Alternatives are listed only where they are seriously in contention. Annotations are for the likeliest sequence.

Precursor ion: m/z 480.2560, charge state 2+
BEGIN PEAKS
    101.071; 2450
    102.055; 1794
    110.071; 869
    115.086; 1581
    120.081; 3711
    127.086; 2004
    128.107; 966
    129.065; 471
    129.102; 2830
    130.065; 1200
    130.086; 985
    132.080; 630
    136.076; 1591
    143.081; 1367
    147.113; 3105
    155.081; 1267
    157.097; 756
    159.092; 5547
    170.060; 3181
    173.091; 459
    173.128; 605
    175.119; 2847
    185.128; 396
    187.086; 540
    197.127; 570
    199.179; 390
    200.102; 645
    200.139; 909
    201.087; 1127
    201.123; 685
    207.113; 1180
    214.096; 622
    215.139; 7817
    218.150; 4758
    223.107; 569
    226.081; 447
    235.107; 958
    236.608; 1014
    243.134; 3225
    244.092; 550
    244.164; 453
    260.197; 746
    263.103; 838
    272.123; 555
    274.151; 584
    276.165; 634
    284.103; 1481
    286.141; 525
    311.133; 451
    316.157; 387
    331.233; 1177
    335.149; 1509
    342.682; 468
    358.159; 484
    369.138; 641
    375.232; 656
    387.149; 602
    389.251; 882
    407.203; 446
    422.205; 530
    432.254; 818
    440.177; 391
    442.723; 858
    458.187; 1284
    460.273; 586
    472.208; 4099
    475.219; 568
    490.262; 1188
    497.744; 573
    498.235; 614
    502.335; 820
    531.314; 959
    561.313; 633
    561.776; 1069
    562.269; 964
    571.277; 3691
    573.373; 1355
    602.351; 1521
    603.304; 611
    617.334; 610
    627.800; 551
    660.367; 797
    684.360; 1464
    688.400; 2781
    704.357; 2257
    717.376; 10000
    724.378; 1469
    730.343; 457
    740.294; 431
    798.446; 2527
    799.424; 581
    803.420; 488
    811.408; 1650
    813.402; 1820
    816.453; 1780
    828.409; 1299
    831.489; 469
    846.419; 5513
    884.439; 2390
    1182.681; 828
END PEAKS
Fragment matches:
147.113  y1
260.197  y2
331.233  y3
460.273  y4
531.314  y5
602.351  y6
717.376  y7
846.419  y8
243.134  b2
358.159  b3
813.402  b8
129.102  y1-H2O
130.086  y1-NH3
828.409  y8-H2O
215.139  a2
272.123  internal AAE
387.149  internal EDAA
102.055  E immonium
Possible identities:
1. LEDAAEALK [0.99]
Chemical formula: C41H70N10O16
Theoretical neutral mass: 958.4971 Da
Precursor mass error: +0.3 ppm
Bonds covered: 8 of 8
Neutral mass: 958.497 Da
Residues the ladder does not order: none

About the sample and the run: The specimen is from Nicotiana benthamiana. Sample conditions: material: leaf nuclear fractions and isolated Cajal bodies; extract: fluorescence-activated sorted nuclei and particles, crosslink reversed; method: label-free, Orbitrap Exploris 480, top20 HCD; pooled peak list. Protease for the digest: trypsin. Peaks come from MaxQuant's processed lists, in which most multiply charged fragments are given as 1+.